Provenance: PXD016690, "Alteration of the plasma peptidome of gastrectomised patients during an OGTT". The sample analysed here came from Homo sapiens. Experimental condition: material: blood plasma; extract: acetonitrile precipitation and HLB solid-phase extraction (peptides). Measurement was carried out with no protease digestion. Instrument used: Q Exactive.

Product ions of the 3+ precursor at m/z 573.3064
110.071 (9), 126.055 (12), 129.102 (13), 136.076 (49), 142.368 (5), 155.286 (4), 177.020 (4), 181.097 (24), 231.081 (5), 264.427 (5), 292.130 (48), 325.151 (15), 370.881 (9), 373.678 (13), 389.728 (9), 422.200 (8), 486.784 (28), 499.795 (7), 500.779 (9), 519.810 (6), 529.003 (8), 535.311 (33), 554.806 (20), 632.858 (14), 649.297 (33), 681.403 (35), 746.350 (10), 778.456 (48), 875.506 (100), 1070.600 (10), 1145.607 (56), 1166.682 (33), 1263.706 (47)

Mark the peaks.
681.40 = y6; 778.46 = y7 +P; 389.73 = y7^2; 875.51 = y8 +P; 486.78 = y9^2 +P; 535.31 = y10^2 +P; 1263.71 = y12 +PP; 292.13 = b2 +YQ; 649.30 = b5 +YPP; 746.35 = b6 +P; 129.10 = y1-H2O; 136.08 = immonium Y

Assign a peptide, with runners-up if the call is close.
YQYPPPPPPPPPSRK
ID confidence: 99%